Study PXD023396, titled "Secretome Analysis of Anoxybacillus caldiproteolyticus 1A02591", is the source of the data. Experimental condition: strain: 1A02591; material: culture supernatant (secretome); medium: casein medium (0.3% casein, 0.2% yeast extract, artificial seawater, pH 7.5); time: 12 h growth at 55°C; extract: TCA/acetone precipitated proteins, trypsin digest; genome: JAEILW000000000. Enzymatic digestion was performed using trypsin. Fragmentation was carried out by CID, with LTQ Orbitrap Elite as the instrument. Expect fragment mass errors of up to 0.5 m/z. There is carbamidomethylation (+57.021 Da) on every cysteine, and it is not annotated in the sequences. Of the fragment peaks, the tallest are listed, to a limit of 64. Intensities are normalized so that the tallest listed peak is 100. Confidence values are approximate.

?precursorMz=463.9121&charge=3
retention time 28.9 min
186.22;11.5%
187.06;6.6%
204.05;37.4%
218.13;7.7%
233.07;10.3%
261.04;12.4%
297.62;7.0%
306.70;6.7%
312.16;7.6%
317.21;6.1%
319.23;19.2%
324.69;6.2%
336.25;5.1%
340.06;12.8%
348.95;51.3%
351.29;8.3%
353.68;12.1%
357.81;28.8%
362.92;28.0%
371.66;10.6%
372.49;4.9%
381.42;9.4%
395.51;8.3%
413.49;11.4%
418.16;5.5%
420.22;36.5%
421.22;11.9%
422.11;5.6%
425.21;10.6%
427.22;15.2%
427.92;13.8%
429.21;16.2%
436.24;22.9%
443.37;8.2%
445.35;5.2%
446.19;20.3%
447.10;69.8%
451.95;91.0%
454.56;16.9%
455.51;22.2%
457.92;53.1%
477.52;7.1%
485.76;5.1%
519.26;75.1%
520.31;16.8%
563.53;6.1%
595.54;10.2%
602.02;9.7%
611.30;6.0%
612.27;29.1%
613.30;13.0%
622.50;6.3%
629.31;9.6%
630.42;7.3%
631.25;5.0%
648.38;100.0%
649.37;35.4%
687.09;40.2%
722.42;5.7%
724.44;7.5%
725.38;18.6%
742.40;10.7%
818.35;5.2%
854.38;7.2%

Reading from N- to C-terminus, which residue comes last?
Lysine, K.

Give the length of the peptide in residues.
13 residues in total.

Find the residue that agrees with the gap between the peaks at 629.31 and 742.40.
The observed gap, 113.09, agrees with the residue mass of leucine or isoleucine (L/I), 113.08.

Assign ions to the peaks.
218.13 [y2+], 319.23 [y3+], 420.22 [y4+], 519.26 [y5+], 648.38 [y6+], 324.69 [y6++], 381.42 [y7++], 818.35 [y8+], 443.37 [b4+], 629.31 [b6+], 742.40 [b7+], 371.66 [b7++], 436.24 [b8++], 485.76 [b9++], 425.21 [b4-H2O+], 611.30 [b6-H2O+], 724.44 [b7-H2O+], 362.92 [b7-H2O++], 854.38 [b8-NH3+], 427.22 [b8-H2O++], 457.92 [prec-H2O+++], 421.22 [y4+ isotope], 520.31 [y5+ isotope], 649.37 [y6+ isotope]

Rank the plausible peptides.
QAKDEGIEVTTAK
Posterior probability: 99%

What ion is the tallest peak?
m/z 648.38 is identified as y6+, representing the last 6 residues (EVTTAK), charge 1+.